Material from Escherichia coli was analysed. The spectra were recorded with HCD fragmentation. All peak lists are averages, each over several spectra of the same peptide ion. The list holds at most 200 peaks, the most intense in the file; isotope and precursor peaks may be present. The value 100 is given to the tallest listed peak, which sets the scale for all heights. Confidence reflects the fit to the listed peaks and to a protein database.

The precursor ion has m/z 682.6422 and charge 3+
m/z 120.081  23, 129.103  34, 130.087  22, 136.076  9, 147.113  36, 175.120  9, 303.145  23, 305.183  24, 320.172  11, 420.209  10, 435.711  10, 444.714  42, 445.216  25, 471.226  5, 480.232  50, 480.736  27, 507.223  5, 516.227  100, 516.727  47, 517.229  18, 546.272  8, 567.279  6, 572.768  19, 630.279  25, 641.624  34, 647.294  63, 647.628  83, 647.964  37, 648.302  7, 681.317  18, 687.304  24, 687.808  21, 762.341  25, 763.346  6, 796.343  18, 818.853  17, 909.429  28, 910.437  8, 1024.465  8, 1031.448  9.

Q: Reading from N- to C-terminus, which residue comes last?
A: Lysine, K.

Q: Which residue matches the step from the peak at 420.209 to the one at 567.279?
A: Taking the difference yields 147.070, in agreement with phenylalanine (F), residue mass 147.068.

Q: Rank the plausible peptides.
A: YRPETDM[Oxidation]A[Trimethyl]DLDNFDSAK
Probability correct: 0.99
Alternatives: none in contention

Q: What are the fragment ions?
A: 120.081: imm(F); 129.103: y1-18; 130.087: y1-17; 136.076: imm(Y); 147.113: y1; 303.145: b2-17; 305.183: y3; 320.172: b2; 420.209: y4; 546.272: b4; 567.279: y5; 630.279: b5-17; 762.341: b6; 763.346: b6 isotope; 796.343: y7; 909.429: y8; 910.437: y8 isotope; 1024.465: y9

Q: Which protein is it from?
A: Lysine--tRNA ligase (lysS, P0A8N3), residues 336 to 352.

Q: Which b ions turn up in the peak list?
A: b2, b4 and b6.

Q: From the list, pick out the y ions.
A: y1, y3, y4, y5, y7, y8 and y9.